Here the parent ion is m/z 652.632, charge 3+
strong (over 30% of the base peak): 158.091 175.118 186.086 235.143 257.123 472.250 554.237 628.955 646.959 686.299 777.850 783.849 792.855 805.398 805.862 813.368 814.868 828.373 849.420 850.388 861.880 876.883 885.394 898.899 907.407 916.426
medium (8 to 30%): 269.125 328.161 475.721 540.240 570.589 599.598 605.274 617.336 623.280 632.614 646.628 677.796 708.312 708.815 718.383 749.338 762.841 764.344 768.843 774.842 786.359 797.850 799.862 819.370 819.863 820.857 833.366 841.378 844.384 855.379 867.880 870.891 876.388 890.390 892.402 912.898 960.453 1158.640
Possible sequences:
1. AANAGGVAASGLEMTQNSIR with a calcium ion in place of two protons (+37.947 Da) (unlocalised), probability 40%
2. another sequence or form, probability 60%
Marked peaks: 158.091 (y(1)-NH3); 175.118 (y(1)); 186.086 (int. AN); 257.123 (b(3)); 328.161 (b(4)); 472.250 (y(4)-NH3); 605.274 (y(18)^3); 617.336 (y(5)); 628.955 (y(19)^3); 646.628 (precursor-H2O^3); 646.959 (precursor-NH3^3); 708.312 (y(13)^2); 708.815 (y(13)^2 13C); 718.383 (y(6)); 749.338 (y(14)-NH3^2); 777.850 (y(15)-NH3^2); 786.359 (y(15)^2); 805.862 (y(16)-H2O^2); 814.868 (y(16)^2); 841.378 (y(17)-H2O^2); 849.420 (y(7)); 850.388 (y(17)^2); 898.899 (y(18)-NH3^2); 907.407 (y(18)^2)

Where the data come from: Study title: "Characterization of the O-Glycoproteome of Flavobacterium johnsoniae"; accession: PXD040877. Origin (species): Flavobacterium johnsoniae UW101. Sample conditions: strain: UW101; material: soluble fraction; extract: SDS-PAGE gel bands, trypsin digest. Enzyme: trypsin. Note that the instrument was Orbitrap Fusion Lumos.